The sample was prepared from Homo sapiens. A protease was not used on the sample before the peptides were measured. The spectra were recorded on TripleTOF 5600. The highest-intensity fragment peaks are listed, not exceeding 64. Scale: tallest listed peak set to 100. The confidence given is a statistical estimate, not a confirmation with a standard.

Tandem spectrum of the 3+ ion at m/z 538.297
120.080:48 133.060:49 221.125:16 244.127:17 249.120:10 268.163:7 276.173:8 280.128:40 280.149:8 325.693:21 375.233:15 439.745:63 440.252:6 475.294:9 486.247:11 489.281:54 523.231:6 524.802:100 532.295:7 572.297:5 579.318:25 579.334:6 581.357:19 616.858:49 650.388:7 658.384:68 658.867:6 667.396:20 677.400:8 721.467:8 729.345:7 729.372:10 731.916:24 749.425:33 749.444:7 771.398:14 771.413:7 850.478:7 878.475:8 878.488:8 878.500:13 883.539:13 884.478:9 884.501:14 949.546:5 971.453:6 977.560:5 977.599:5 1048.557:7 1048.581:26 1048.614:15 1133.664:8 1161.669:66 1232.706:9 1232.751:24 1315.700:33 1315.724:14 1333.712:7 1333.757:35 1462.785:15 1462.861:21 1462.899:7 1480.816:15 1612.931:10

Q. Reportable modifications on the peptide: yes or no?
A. No reportable modification.

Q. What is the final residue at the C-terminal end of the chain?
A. Asparagine, i.e. N.

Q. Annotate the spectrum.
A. {"133.060": "y1", "280.128": "y2", "579.334": "b5", "650.388": "b6", "325.693": "b6^2", "749.444": "b7", "375.233": "b7^2", "878.488": "b8", "439.745": "b8^2", "977.560": "b9", "489.281": "b9^2", "1048.581": "b10", "524.802": "b10^2", "1161.669": "b11", "581.357": "b11^2", "1232.706": "b12", "616.858": "b12^2", "1333.757": "b13", "667.396": "b13^2", "1480.816": "b14", "1315.724": "b13-H2O", "658.384": "b13-H2O^2", "658.867": "b13-NH3^2", "1462.785": "b14-H2O", "731.916": "b14-H2O^2", "850.478": "a8", "949.546": "a9", "1133.664": "a11", "532.295": "parent-H2O^3", "221.125": "int(TF-CO)", "249.120": "int(TF)", "120.080": "F immonium", "440.252": "b8^2+i"}

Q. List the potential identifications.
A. SRVVHAVEVALATFN
Reliability: very strong
Also possible: none found

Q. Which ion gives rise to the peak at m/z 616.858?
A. Peak m/z 616.858 -> b12^2: the first 12 residues (SRVVHAVEVALA), charge 2+.

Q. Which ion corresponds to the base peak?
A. The signal at m/z 524.802 corresponds to b10^2, namely the first 10 residues (SRVVHAVEVA), charge 2+.

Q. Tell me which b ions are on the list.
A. b5, b6, b7, b8, b9, b10, b11, b12, b13 and b14.